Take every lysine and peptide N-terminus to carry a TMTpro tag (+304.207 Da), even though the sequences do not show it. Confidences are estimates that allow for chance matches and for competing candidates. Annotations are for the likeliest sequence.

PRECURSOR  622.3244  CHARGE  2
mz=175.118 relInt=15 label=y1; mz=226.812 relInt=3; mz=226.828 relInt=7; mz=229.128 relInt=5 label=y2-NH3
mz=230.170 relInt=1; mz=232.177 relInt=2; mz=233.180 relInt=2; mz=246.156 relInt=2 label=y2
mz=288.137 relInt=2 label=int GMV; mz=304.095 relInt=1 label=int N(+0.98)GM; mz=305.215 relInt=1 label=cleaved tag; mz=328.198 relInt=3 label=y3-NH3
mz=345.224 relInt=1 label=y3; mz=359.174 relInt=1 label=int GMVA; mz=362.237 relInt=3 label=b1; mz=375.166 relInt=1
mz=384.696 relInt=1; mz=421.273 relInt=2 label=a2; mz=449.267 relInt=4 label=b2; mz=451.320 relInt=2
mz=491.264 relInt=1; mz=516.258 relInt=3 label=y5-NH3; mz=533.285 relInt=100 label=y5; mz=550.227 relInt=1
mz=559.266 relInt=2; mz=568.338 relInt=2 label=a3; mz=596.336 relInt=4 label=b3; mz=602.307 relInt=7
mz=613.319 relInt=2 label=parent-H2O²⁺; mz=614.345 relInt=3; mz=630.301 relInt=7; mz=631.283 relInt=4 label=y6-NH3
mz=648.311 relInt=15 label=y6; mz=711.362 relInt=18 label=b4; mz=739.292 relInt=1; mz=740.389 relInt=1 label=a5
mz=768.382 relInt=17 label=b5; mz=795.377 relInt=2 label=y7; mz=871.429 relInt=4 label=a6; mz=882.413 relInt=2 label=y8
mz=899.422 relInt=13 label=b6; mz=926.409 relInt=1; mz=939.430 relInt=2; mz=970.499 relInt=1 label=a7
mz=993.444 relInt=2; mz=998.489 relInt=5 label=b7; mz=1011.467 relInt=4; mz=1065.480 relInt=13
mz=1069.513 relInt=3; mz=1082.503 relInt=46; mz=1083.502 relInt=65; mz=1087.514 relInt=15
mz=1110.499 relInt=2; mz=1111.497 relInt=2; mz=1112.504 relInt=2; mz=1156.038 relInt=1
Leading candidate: GSFN(+0.98)GMVAR (confidence 99%)
Modified residues: deamidation on N4; Formula: C47[13C]7H87N13[15N]2O16S; Theoretical neutral mass: 1242.6351 Da; Precursor mass error: -0.7 ppm; Backbone bonds with an ion: 8 of 8; Residues the ladder does not order: none

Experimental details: Protease used: trypsin. Acquisition was done on Orbitrap Fusion Lumos.